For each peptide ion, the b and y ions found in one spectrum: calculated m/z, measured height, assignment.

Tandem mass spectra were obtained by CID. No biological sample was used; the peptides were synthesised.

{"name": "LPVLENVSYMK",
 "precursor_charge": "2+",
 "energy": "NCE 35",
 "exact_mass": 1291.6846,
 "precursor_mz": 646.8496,
 "mz": [211.144,278.153,310.213,314.162,371.184,423.297,441.217,492.247,528.249,541.781,552.339,590.308,627.317,666.382,741.360,765.451,852.483,870.403,983.487,1015.546,1082.555,1146.586,1179.608],
 "i": [47,24,115,1,1,62,53,15,113,40,63,1000,40,12,147,35,38,343,417,25,278,30,37],
 "annotation": ["b2","y2","b3","y5^2","y6^2","b4","y3","y8^2","y4","y9^2","b5","y10^2","y5","b6","y6","b7","b8","y7","y8","b9","y9","b10","y10"]}

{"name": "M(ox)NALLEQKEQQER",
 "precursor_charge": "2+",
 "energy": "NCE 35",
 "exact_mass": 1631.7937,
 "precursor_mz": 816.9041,
 "mz": [262.086,304.162,333.123,409.212,432.220,446.207,473.241,537.762,559.291,560.279,594.304,601.298,650.846,665.327,686.365,688.333,689.321,743.386,944.487,945.475,1073.530,1074.517,1187.601,1201.588,1300.686,1329.647,1371.723,1458.689,1485.766],
 "i": [128,59,225,27,140,155,19,22,87,391,86,23,162,25,460,210,744,41,87,725,149,1000,821,90,260,32,80,94,10],
 "annotation": ["b2","y2","b3","y6^2","y3","b4","y7^2","y8^2","b5","y4","y9^2","b10^2","y10^2","b11^2","y11^2","b6","y5","y12^2","b8","y7","b9","y8","y9","b10","y10","b11","y11","b12","y12"]}

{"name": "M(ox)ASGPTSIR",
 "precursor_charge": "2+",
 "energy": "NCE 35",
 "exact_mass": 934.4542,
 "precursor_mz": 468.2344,
 "mz": [175.119,219.080,287.171,288.203,306.112,359.198,363.133,375.235,394.717,460.186,476.283,561.234,573.336,630.357,648.266,717.389,761.350,788.426],
 "i": [57,374,28,102,94,155,59,119,47,1000,28,43,259,529,41,650,40,76],
 "annotation": ["y1","b2","y5^2","y2","b3","y7^2","b4","y3","y8^2","b5","y4","b6","y5","y6","b7","y7","b8","y8"]}

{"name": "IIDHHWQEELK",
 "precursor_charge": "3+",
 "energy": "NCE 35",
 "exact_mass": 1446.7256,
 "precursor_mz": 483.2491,
 "mz": [147.113,195.123,227.175,260.197,308.664,342.202,389.239,401.703,416.714,465.733,479.261,485.243,518.282,530.254,553.773,594.775,611.286,616.320,646.341,651.317,667.828,802.399,832.420,930.458,969.479,1059.501,1106.538,1188.543],
 "i": [14,1,84,194,7,36,11,31,45,50,1,2,29,64,288,367,1000,63,29,66,237,8,53,4,53,1,1,4],
 "annotation": ["y1","y3^2","b2","y2","b5^2","b3","y3","b6^2","y6^2","b7^2","b4","y7^2","y4","b8^2","y8^2","b9^2","y9^2","b5","y5","b10^2","y10^2","b6","y6","b7","y7","b8","y8","b9"]}

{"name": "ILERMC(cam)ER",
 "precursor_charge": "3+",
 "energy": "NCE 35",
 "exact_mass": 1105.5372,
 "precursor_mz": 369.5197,
 "mz": [152.584,175.119,227.175,232.600,256.663,298.120,304.162,322.183,356.218,376.171,402.199,440.692,464.192,466.720,497.234,512.319,595.233,643.360,803.390,932.433],
 "i": [2,229,154,3,9,13,14,19,16,34,7,1000,17,29,510,13,4,1,1,1],
 "annotation": ["y2^2","y1","b2","y3^2","b4^2","y4^2","y2","b5^2","b3","y5^2","b6^2","y6^2","y3","b7^2","y7^2","b4","y4","b5","b6","b7"]}